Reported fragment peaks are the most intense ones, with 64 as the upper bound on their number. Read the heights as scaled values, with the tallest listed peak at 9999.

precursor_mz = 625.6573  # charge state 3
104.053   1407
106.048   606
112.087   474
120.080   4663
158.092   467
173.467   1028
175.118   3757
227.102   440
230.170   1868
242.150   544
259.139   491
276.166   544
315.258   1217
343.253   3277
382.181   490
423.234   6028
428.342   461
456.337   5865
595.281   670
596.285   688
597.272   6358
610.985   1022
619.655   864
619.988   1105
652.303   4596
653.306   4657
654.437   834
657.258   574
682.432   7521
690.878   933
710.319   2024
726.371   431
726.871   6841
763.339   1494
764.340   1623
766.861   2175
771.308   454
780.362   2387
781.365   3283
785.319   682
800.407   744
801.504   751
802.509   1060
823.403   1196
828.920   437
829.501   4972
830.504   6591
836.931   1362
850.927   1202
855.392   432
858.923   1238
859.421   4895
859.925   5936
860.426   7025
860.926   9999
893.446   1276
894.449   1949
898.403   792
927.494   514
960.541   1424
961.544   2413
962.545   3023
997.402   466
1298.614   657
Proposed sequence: unidentified
Precursor neutral mass: 1873.950 Da

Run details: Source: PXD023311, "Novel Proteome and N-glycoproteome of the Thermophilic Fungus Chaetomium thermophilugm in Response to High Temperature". The sample was sourced from Thermochaetoides thermophila. Recorded for this sample: strain: CGMCC 3.17990; material: mycelium; medium: CCM medium; time: 3 days growth; temperature: 30, 50 and 55 °C mixed in one TMT set; fraction: 14. Protein digestion was performed with trypsin. Instrument used: Q Exactive Plus. Fragmentation used: HCD.